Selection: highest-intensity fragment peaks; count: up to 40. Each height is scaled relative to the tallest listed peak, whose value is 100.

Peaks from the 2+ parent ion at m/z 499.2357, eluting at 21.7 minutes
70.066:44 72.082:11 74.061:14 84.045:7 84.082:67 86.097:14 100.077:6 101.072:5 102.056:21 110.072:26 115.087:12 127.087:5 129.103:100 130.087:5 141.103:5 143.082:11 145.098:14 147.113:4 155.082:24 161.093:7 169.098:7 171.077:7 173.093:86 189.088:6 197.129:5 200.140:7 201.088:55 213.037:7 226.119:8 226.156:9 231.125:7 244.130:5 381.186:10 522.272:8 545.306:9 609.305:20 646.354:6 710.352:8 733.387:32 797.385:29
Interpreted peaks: 522.272 y4, 609.305 y5 +S, 710.352 y6 +T, 797.385 y7 +S, 201.088 b2 +AE, 545.306 y5-CH4SO, 646.354 y6-CH4SO, 733.387 y7-CH4SO, 173.093 a2, 74.061 immonium T, 84.045 immonium E-H2O, 86.097 immonium L/I, 102.056 immonium E
Sequence: AESTSSRM[Oxidation]L
Chance of being right: 99%
Runners-up: none found
Elemental formula: C38H68N12O17S; Calculated mass: 996.4546 Da; Bonds covered: 4 of 8; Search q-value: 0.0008; Taxon: Homo sapiens; Neutral mass: 996.457 Da; Stretches of unproven order: A1-E2, S6-L9

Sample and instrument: Organism: Homo sapiens. Sample conditions: strain: HAP1; material: cultured cells; extract: HLA class I immunopeptides (W6/32 immunoprecipitation). The peptides went into the measurement without being digested by a protease. Setup: Q Exactive HF, HCD.